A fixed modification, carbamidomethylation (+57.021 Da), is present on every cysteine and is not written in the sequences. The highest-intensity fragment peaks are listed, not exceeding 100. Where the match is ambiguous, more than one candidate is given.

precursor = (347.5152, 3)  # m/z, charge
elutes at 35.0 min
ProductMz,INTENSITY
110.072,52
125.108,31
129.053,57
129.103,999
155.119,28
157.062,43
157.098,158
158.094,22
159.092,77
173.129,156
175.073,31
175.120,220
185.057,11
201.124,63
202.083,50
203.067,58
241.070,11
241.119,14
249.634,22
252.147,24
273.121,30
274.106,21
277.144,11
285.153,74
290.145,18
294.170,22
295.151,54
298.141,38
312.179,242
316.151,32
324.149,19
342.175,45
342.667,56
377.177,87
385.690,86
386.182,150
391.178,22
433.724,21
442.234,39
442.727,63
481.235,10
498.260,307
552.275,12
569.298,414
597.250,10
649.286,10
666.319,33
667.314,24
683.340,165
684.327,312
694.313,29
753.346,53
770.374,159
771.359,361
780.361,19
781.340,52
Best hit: GVLSN[+0.9840]AWHR (0.99)
Mods: deamidation on N5; Calculated mass: 1039.5199 Da; Precursor error: +3.7 ppm; Protein match: Sulfite oxidase, mitochondrial (SUOX, P51687); Protein's organism: Homo sapiens; Stretches of unproven order: G1-V2
Peak assignments:
* 175.120 = y1 +R
* 312.179 = y2 +H
* 498.260 = y3 +W
* 249.634 = y3²⁺
* 569.298 = y4 +A
* 285.153 = y4²⁺
* 684.327 = y5 +N[+0.9840]
* 342.667 = y5²⁺
* 771.359 = y6 +S
* 386.182 = y6²⁺
* 442.727 = y7²⁺ +L
* 157.098 = b2 +GV
* 158.094 = y1-NH3
* 294.170 = y2-H2O
* 295.151 = y2-NH3
* 481.235 = y3-NH3
* 241.119 = y3-NH3²⁺
* 552.275 = y4-NH3
* 753.346 = y6-H2O
* 377.177 = y6-H2O²⁺
* 433.724 = y7-H2O²⁺
* 129.103 = a2
* 173.129 = internal LS-CO
* 175.073 = internal SN[+0.9840]-CO
* 185.057 = internal SN[+0.9840]-H2O
* 201.124 = internal LS
* 203.067 = internal SN[+0.9840]
* 274.106 = internal SN[+0.9840]A
* 298.141 = internal LSN[+0.9840]-H2O
* 316.151 = internal LSN[+0.9840]
* 324.149 = internal WH
* 110.072 = imm(H)
* 159.092 = imm(W)

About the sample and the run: The sample material stems from Homo sapiens. Protease for the digest: trypsin. The peptide ions were fragmented by HCD.